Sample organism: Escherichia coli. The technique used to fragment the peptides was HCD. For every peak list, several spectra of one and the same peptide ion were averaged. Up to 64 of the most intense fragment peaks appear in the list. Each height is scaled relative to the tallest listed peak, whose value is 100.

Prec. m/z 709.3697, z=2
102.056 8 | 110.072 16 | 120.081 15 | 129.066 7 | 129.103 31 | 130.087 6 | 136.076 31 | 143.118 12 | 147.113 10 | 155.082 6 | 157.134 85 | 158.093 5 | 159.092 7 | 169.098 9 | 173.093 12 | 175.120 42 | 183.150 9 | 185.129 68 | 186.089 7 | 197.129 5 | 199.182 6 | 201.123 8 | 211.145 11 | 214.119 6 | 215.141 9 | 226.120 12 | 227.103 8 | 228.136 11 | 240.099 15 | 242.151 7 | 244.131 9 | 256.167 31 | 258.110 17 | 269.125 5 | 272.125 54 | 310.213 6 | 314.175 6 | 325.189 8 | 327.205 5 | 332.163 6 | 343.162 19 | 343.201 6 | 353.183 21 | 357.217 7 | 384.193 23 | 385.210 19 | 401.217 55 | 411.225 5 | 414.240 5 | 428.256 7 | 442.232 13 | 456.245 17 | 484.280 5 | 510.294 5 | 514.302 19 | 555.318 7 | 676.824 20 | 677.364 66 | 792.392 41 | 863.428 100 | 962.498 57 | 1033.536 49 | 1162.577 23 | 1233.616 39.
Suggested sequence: AIAEAVADYLPER
Probability: 0.99
Elemental formula: C63H100N16O21
Intensity explained: 71%
Order not shown by the fragments: A1-I2, P11-E12
Fragment ions:
102.06 → Imm-E
136.08 → Imm-Y
157.13 → a2
158.09 → y1-NH3
175.12 → y1
183.15 → int. LP-CO
185.13 → b2
211.15 → int. LP
227.10 → int. PE
242.15 → int. AVA
256.17 → b3
272.13 → int. AEA
314.18 → int. IAE
357.22 → a4
384.19 → y3-NH3
385.21 → b4
401.22 → y3
428.26 → a5
456.25 → b5
514.30 → y4
555.32 → b6
677.36 → y5
792.39 → y6
863.43 → y7
962.50 → y8
1033.54 → y9
1162.58 → y10
1233.62 → y11